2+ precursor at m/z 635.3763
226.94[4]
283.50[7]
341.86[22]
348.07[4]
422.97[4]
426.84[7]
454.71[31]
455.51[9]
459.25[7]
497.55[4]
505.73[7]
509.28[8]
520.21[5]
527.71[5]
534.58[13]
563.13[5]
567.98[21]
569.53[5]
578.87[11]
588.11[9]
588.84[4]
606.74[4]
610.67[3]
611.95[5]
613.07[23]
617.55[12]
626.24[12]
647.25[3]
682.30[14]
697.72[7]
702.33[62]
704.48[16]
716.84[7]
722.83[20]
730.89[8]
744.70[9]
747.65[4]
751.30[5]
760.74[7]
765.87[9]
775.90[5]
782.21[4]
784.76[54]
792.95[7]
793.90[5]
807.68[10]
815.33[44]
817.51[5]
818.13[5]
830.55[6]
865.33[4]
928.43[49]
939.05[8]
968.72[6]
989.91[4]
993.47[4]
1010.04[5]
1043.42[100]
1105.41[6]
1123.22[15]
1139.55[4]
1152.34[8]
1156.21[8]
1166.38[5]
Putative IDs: {"ILDLINEQALK": "99%"}
Modifications: none
Formula: C57H100N14O18
Theoretical neutral mass: 1268.7340 Da
Explained intensity: 48%
Bond coverage: 8 of 10
Observed mass: 1268.738 Da
Order not fixed by the main ion series: Q8-L10
Identified fragments: [(1043.42, "y9"), (702.33, "y6"), (928.43, "y8"), (815.33, "y7"), (341.86, "b3"), (567.98, "b5"), (1123.22, "b10"), (682.30, "b6"), (626.24, "prec-H2O^2"), (578.87, "y10^2"), (588.11, "y5"), (459.25, "y4"), (1105.41, "b10-H2O"), (226.94, "b2"), (993.47, "b9-NH3"), (1139.55, "y10-NH3")]

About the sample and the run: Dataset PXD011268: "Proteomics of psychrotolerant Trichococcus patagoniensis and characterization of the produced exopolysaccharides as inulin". Sample from Trichococcus patagoniensis. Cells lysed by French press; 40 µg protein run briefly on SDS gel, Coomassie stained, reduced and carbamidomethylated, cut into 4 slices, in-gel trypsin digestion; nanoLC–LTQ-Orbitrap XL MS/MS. Enzyme used for proteolysis: trypsin. How were the ions fragmented? By CID. Expect fragment mass errors of up to 0.5 m/z.